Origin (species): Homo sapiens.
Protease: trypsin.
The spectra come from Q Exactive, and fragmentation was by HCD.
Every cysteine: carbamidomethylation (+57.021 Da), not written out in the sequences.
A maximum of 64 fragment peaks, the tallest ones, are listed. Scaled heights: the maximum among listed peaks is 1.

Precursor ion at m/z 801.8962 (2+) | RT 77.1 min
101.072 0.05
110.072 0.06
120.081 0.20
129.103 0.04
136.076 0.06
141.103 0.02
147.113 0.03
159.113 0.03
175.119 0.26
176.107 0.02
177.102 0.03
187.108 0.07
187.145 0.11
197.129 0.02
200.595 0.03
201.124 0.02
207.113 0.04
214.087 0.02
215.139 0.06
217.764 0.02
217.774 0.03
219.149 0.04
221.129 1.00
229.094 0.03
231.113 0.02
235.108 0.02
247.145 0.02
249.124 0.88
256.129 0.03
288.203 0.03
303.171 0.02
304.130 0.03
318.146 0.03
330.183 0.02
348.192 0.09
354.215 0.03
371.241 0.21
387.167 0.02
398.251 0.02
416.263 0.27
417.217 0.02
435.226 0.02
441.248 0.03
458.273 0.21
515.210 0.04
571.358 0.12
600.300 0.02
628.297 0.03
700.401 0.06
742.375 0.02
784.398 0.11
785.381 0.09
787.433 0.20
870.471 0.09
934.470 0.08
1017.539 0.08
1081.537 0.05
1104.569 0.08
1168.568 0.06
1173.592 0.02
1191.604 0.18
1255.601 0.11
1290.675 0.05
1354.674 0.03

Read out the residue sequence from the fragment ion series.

In neutral form, the 2+ precursor at m/z 801.8962 has a mass of 1601.778 Da.

y series, C-terminal residue first, counted from water plus a proton (19.018):
y1 175.119: +156.101 = R
y3 371.241: +196.122 = a gap that may be P + V (this step gives no order)
y4 458.273: +87.032 = S
y5 571.358: +113.085 = L/I
y6 700.401: +129.043 = E
y7 787.433: +87.032 = S
y8 934.470: +147.037 = M(+15.99)
y9 1081.537: +147.067 = F
y10 1168.568: +87.031 = S
y11 1255.601: +87.033 = S
y12 1354.674: +99.073 = V
Difference between MH+ and the last y ion: 248.11 = a gap that may be F + T (this step gives no order)

b-ion ladder, read starting at the N-terminus, from a single proton (1.007):
b2 249.124: +248.117 = a gap that may be F + T (this step gives no order)
b3 348.192: +99.068 = V
b4 435.226: +87.034 = S

Putting the steps together: {248.117}VSSFM(ox)SELS{196.122}R. This is not a full sequence. Any L could be I.

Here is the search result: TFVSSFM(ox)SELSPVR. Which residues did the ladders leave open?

248.117 = TF (calculated 248.116)
196.122 = PV (calculated 196.121)
Total: 1601.776 Da calculated, 1601.778 Da from the precursor.

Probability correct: 99%
Identified fragments: y1 175.12 | y3 371.24 | y4 458.27 | y5 571.36 | y6 700.40 | y7 787.43 | y8 934.47 | y9 1081.54 | y10 1168.57 | y11 1255.60 | y12 1354.67 | b2 249.12 | b3 348.19 | b4 435.23 | y3-NH3 354.22 | y4-NH3 441.25 | y8-CH4SO 870.47 | y9-CH4SO 1017.54 | y10-CH4SO 1104.57 | y11-CH4SO 1191.60 | y12-CH4SO 1290.68 | y13-H2O++ 742.38 | b2-H2O 231.11 | b3-H2O 330.18 | b4-H2O 417.22 | a2 221.13 | int VS-CO 159.11 | int VS 187.11 | int PV 197.13 | int LS 201.12 | int SF-CO 207.11 | int FV-CO 219.15 | int SF 235.11 | int FV 247.15 | Imm-F 120.08